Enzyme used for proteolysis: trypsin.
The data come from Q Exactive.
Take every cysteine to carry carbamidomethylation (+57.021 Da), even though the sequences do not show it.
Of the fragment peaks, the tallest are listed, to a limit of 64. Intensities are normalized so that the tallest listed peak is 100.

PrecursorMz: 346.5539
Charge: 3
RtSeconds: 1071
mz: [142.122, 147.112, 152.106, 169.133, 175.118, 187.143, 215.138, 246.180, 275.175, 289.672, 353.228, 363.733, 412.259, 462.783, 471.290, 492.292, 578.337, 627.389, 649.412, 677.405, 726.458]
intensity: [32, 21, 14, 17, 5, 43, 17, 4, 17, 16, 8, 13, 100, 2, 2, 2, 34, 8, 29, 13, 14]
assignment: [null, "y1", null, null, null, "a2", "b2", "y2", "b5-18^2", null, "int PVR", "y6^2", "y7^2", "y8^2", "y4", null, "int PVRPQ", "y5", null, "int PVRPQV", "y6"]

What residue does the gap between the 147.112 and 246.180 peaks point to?
The gap amounts to 99.068; the matching residue is valine (V) at residue mass 99.068.

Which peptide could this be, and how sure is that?
LTPVRPQVK (almost certain)

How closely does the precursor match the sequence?
The mass error is +0.5 ppm, as the calculated m/z is 346.5537.